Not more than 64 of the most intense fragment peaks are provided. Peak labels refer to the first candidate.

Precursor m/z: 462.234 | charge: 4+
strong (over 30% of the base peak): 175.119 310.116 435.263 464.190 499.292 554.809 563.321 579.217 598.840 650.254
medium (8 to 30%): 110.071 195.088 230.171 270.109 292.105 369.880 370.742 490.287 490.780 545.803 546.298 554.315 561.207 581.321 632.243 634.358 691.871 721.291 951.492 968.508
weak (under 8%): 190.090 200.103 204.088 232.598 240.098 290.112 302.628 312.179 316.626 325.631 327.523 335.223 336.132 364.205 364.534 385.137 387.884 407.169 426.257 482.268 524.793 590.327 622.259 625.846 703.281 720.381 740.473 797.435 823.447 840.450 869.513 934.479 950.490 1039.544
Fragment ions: 175.119 y1+, 312.179 y2+, 335.223 y3++, 740.473 y4+, 370.742 y4++, 869.513 y5+, 435.263 y5++, 499.292 y6++, 563.321 y7++, 598.840 y8++, 634.358 y9++, 691.871 y10++, 720.381 y11++, 195.088 b2+, 310.116 b3+, 407.169 b4+, 204.088 b4++, 464.190 b5+, 232.598 b5++, 579.217 b6+, 290.112 b6++, 650.254 b7+, 325.631 b7++, 721.291 b8+, 426.257 y5-H2O++, 490.287 y6-H2O++, 490.780 y6-NH3++, 554.315 y7-H2O++, 554.809 y7-NH3++, 590.327 y8-NH3++, 625.846 y9-NH3++, 292.105 b3-H2O+, 561.207 b6-H2O+, 632.243 b7-H2O+, 316.626 b7-H2O++, 703.281 b8-H2O+, 622.259 a7+, 200.103 int AQ, 270.109 int GDP, 385.137 int DPGD, 110.071 imm. H, 230.171 intact tag
Peptide: HGDPGDAAQQEAK[+229.1629]HR
Match confidence: near certain, 99%
Calculated mass: 1844.9081 Da | Intensity explained: 86% | From protein: Programmed cell death protein 5 (PDCD5, O14737) | Taxon: Homo sapiens | Measured neutral mass: 1844.907 Da | Stretches of unproven order: H1-G2

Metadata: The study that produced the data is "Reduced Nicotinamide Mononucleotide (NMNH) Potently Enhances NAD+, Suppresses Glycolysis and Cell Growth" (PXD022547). Derived from Homo sapiens. The digesting enzyme was trypsin. MS instrument: Orbitrap Fusion Lumos | fragmentation: HCD.